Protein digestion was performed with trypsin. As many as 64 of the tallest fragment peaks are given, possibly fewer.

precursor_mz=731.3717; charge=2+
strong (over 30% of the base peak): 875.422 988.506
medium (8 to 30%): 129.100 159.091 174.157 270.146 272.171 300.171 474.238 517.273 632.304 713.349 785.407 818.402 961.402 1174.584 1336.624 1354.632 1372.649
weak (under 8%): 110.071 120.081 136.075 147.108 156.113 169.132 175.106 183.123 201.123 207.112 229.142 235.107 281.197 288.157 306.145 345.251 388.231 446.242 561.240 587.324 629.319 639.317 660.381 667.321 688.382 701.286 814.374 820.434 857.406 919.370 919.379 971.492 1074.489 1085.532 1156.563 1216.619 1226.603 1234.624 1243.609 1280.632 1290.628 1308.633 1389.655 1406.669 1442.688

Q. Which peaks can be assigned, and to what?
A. y_8 (875.422), y_9 (988.506), W immonium (159.091), y_10 (1174.584), b_3-H2O (270.146), y_7 (818.402), y_4 (517.273), b_4 (474.238), y_5 (632.304), int IW (300.171), y_9-NH3 (971.492), b_3 (288.157), y_8-H2O (857.406), y_10-H2O (1156.563), y_3 (388.231), a_4 (446.242), b_5 (587.324), int SI (201.123)

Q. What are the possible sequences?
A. SSIWLGSVDEVNR
Estimated probability: 99%
Competing matches: none

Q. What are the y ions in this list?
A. y3, y4, y5, y7, y8, y9 and y10.

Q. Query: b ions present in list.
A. b3, b4 and b5.

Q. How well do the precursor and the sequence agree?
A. A theoretical m/z of 731.3703 puts the error at +2.0 ppm.

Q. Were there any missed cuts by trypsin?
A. No.